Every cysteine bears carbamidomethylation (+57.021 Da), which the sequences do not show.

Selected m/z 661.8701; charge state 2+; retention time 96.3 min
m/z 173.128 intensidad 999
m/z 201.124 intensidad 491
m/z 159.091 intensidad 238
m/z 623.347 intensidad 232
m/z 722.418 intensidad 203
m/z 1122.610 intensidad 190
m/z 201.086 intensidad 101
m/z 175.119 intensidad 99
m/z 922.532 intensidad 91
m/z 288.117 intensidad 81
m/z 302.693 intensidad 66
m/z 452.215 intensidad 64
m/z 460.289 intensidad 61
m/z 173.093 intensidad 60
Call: SIAESIVYTALR
Conf.: 99%
Runners-up: none close
Monoisotopic mass: 1321.7242 Da | Precursor error: +1.1 ppm | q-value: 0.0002 | Observed mass: 1321.726 Da | Order taken from the database: S1-I2, A3-E4, S5-I6, T9-L11
Marked peaks:
m/z 173.093: TA internal
m/z 173.128: a2+
m/z 175.119: y1+
m/z 201.086: AE internal
m/z 201.124: b2+
m/z 288.117: AES internal
m/z 460.289: y4+
m/z 623.347: y5+
m/z 722.418: y6+
m/z 922.532: y8+
m/z 1122.610: y10+

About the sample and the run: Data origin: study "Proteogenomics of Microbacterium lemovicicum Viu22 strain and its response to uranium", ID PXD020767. This sample is of Microbacterium sp. LEw-1055 origin. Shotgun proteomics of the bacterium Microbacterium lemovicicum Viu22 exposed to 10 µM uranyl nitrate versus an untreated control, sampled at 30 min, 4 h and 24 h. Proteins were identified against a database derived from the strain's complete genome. Protease used: trypsin. Measured on Q Exactive HF.